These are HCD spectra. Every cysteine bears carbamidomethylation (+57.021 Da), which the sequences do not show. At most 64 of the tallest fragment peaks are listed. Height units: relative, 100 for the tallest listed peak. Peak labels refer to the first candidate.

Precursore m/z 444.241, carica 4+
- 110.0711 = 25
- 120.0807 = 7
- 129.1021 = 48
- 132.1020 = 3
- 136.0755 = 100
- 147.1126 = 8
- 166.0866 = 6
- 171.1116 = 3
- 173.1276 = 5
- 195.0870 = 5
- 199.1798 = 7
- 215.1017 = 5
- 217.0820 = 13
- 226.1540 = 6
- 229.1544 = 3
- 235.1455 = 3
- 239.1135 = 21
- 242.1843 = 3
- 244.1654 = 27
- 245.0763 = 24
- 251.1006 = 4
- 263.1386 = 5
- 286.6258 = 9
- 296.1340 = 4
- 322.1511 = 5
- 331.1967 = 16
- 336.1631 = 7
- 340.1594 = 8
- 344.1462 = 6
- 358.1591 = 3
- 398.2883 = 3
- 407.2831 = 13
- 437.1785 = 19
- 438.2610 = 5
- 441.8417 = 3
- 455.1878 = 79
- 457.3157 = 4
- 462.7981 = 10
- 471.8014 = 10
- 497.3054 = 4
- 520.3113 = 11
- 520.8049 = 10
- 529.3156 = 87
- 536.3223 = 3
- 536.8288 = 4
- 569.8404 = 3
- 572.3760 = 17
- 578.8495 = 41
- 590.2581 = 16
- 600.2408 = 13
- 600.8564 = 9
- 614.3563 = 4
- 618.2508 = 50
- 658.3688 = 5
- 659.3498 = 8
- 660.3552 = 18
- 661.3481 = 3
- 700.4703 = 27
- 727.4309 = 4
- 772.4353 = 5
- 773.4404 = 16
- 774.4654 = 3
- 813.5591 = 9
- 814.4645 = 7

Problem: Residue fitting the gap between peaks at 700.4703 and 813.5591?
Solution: It works out to 113.0888, which fits leucine or isoleucine (L/I) (residue mass 113.0841).

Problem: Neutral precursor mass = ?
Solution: That works out to 1772.935 Da: (m/z − 1.00728) × 4.

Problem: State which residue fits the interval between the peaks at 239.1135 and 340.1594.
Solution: The observed gap, 101.0459, agrees with the residue mass of threonine (T), 101.0477.

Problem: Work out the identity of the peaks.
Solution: y1 +K 147.1126 | y2 +P 244.1654 | y3 +S 331.1967 | y5 +KI 572.3760 | y6 +K 700.4703 | y7 +I 813.5591 | y7++ 407.2831 | y8++ +E 471.8014 | y9++ +D 529.3156 | y10++ +V 578.8495 | b2 +HT 239.1135 | b3 +T 340.1594 | b4 +D 455.1878 | b5 +Y 618.2508 | y1-H2O 129.1021 | y2-H2O 226.1540 | y8-H2O++ 462.7981 | y9-H2O++ 520.3113 | y9-NH3++ 520.8049 | y10-H2O++ 569.8404 | b3-H2O 322.1511 | b4-H2O 437.1785 | b5-H2O 600.2408 | a5 590.2581 | internal VD 215.1017 | internal TD 217.0820 | internal YV-CO 235.1455 | internal IK 242.1843 | internal DE 245.0763 | internal YV 263.1386 | internal VDE 344.1462 | internal DEI 358.1591 | internal KKIS 457.3157 | imm H 110.0711 | imm Y 136.0755

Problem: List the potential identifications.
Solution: HTTDYVDEIKKISPK
P(correct): 99%
Other contenders: -

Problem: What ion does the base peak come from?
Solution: mz=136.0755; ion=imm Y; description=the immonium ion of tyrosine

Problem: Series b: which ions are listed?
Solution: b2, b3, b4 and b5.

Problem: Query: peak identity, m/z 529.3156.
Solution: The annotation at m/z 529.3156 is y9++, which stands for the last 9 residues (DEIKKISPK), charge 2+.

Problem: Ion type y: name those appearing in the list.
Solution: y1, y2, y3, y5, y6, y7, y8, y9 and y10.